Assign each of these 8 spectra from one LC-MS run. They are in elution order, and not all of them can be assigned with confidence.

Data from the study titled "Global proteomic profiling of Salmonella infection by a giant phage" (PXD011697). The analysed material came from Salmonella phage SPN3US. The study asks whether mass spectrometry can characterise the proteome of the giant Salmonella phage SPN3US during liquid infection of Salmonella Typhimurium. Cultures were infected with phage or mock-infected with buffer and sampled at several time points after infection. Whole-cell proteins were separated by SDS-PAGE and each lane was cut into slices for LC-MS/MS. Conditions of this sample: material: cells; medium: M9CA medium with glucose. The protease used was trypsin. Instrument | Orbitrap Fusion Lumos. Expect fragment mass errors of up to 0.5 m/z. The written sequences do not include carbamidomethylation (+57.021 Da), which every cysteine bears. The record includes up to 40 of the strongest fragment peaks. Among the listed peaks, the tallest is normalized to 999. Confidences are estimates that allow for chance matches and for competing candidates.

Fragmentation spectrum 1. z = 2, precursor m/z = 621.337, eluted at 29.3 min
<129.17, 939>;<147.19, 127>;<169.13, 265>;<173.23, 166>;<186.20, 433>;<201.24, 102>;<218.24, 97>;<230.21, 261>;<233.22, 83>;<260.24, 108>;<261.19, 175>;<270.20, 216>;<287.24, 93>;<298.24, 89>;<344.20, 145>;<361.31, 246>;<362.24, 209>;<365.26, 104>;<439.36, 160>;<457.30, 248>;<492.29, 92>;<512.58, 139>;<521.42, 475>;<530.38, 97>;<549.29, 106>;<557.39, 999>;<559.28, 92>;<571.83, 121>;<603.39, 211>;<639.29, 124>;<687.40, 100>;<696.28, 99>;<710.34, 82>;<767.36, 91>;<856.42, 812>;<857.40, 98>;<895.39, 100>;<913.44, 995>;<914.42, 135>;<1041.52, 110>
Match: none found

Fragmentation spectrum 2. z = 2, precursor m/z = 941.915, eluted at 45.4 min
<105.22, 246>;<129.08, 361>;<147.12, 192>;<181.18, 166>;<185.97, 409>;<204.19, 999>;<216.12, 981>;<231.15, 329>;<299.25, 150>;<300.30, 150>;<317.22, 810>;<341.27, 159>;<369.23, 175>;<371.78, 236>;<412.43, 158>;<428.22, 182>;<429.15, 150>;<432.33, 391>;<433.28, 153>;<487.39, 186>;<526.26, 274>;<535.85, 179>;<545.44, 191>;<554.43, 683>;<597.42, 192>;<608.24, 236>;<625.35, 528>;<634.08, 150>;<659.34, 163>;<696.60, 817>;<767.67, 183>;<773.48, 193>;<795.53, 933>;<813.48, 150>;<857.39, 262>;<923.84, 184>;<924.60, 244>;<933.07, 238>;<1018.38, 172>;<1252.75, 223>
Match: SQTEANSM[Oxidation]DENNLDIGK via the M+1 peak [98%]
Modified residues: oxidation on M8
Monoisotopic mass: 1880.8058 Da
From protein: Uncharacterized protein (SPN3US_0238, G5DEY1)
Fragment assignments: y_1-H2O (129.08) | y_1 (147.12) | y_2 (204.19) | b_2 (216.12) | y_3-H2O or b_3-H2O (299.25) | y_3-NH3 or b_3-NH3 (300.30) | b_3 or y_3 (317.22) | b_4-H2O (428.22) | y_4 (432.33) | y_4 isotope (433.28) | y_5 (545.44) | y_6 (659.34) | y_7 (773.48)

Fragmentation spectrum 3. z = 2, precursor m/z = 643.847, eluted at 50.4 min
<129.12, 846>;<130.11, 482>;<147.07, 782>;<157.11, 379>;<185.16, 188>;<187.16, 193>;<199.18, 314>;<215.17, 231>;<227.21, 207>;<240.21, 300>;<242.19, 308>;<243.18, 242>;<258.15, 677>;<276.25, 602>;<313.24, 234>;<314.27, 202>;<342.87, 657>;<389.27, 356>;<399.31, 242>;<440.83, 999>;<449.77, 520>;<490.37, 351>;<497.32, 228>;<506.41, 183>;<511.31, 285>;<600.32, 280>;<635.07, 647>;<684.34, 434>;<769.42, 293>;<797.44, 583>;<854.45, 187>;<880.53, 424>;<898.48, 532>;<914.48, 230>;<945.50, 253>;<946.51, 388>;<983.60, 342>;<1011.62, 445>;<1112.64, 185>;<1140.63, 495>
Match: RHEAW[Trp->Kynurenin]ITLEK [85%]
Modified residues: oxidation to kynurenine on W5
Monoisotopic mass: 1285.6779 Da
Fragment assignments: a_1 (129.12) | y_1 (147.07) | y_2 (276.25) | b_5(2+) (342.87) | y_3 (389.27) | b_6(2+) (399.31) | b_7(2+) (449.77) | y_4 (490.37) | y_8(2+) or b_8-H2O(2+) (497.32) | b_8(2+) (506.41) | precursor-H2O(2+) (635.07) | b_5 (684.34) | a_6 (769.42) | b_6 (797.44) | b_7 (898.48) | b_8 (1011.62) | y_9-H2O or a_9 (1112.64) | b_9 (1140.63)

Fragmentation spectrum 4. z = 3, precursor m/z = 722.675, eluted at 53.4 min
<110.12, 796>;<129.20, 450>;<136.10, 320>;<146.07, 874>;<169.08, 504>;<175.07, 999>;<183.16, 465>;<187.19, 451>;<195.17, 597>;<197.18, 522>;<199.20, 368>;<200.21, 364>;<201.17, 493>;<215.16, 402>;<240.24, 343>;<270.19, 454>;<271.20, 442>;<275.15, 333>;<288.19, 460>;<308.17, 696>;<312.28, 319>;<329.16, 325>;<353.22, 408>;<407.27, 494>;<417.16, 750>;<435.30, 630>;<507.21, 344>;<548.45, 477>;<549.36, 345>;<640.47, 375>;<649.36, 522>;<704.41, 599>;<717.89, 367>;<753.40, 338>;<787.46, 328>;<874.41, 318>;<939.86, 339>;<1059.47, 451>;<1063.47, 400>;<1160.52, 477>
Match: [Delta:H(2)C(2)]-M[Oxidation]NELMAHHTGQSLEQIER [60%]
Fragment assignments: immonium H (110.12) | a_1 (146.07) | y_1 (175.07) | b_2 (288.19) | y_3 (417.16) | b_7(2+) (435.30) | y_11(2+) (649.36) | y_12(2+) (717.89) | y_13(2+) (753.40) | y_6 (787.46) | y_7 (874.41) | y_16(2+) (939.86) | y_9 (1059.47) | y_10 (1160.52)

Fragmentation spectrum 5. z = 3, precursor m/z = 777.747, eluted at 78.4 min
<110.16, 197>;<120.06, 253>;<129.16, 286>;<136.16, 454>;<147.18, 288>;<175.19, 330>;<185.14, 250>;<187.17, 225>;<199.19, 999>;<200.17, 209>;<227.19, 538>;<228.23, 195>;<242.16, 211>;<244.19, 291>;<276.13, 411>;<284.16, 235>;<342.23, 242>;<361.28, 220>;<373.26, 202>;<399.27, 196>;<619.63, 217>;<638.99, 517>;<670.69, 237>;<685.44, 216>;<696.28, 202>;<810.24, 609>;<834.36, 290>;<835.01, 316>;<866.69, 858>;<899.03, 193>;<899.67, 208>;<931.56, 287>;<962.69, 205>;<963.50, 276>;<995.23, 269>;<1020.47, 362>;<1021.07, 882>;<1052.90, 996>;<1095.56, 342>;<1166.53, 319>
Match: IIDQELYDM[Oxidation]LSARPLGVQPR via the M+1 peak [85%]
Modified residues: oxidation on M9
Monoisotopic mass: 2329.2100 Da
Fragment assignments: immonium Y (136.16) | y_1 (175.19) | a_2 (199.19) | b_2 (227.19) | b_3 (342.23) | y_10(3+) (361.28) | y_12(2+) (670.69) | y_14(2+) (810.24) | y_15(2+) (866.69) | y_17(2+) (995.23) | b_18-H2O(2+) (1021.07) | y_18(2+) (1052.90)

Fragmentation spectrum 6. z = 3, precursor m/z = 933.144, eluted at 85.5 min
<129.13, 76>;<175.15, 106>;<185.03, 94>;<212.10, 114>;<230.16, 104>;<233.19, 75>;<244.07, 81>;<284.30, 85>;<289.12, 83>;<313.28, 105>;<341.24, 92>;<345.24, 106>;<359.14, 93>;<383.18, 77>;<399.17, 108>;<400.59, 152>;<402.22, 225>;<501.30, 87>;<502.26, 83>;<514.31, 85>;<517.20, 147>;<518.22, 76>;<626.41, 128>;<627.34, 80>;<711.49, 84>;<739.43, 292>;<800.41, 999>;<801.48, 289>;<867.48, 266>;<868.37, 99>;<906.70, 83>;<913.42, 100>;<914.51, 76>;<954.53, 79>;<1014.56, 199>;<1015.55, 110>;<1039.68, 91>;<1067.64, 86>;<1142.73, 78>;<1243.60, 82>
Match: RLENLLQSINDEQTQTLPADDLNR via the M+1 peak [95%]
Modified residues: none
Monoisotopic mass: 2795.4050 Da
Fragment assignments: a_1 (129.13) | y_1 (175.15) | y_2 (289.12) | b_3 (399.17) | y_3 (402.22) | y_4 (517.20) | b_5 (626.41) | b_6 (739.43) | y_7 (800.41) | y_7 isotope (801.48) | b_7 (867.48) | b_7 isotope (868.37) | y_8 (913.42) | b_8 (954.53) | y_9 (1014.56) | y_9 isotope (1015.55) | b_9 (1067.64) | y_11 (1243.60)

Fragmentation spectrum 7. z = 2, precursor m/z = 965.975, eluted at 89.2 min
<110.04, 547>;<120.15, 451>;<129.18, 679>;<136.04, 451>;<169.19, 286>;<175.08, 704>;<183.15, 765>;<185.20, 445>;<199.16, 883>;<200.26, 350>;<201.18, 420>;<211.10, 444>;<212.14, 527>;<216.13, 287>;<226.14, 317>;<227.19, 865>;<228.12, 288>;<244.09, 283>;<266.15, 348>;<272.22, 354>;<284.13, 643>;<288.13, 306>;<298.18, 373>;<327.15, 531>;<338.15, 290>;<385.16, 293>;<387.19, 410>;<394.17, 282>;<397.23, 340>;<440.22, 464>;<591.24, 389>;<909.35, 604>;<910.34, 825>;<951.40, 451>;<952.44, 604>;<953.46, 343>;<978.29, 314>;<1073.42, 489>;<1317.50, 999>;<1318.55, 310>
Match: LPNN[Deamidated]SSPFYSTMGFLVR [70%]; else LPN[Deamidated]NSSPFYSTMGFLVR [30%]
The site of the modification is ambiguous.
Fragment assignments (first sequence): immonium F (120.15) | immonium Y (136.04) | y_1 (175.08) | a_2 (183.15) | b_2 (211.10) | y_3 (387.19) | b_4 (440.22) | y_5 (591.24) | y_16(2+) (909.35) | y_8 (910.34) | y_9 (1073.42) | y_11 (1317.50) | y_11 isotope (1318.55)

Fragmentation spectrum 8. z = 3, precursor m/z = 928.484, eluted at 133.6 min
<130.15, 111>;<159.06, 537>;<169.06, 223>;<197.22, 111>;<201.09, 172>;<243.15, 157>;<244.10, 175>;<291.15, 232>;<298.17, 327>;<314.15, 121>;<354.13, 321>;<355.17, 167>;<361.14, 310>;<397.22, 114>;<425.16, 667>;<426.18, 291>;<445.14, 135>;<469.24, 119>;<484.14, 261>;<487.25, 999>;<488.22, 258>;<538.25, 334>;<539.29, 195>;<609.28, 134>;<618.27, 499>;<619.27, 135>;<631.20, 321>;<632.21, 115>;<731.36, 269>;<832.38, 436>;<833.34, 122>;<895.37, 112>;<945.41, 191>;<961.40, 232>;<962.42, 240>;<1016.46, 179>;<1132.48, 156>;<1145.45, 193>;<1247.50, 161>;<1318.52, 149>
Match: GEPAEFPVN[Deamidated]GVIAGWIEALTLMPVGSK [75%]
Fragment assignments: immonium W (159.06) | y_5(2+) (244.10) | y_3 (291.15) | y_5-H2O (469.24) | b_5 (484.14) | y_5 (487.25) | y_5 isotope (488.22) | y_6 (618.27) | y_6 isotope (619.27) | b_6 (631.20) | b_6 isotope (632.21) | y_7 (731.36) | y_8 (832.38) | y_8 isotope (833.34) | y_9 (945.41) | y_10 (1016.46) | y_11 (1145.45) | b_24(2+) (1247.50)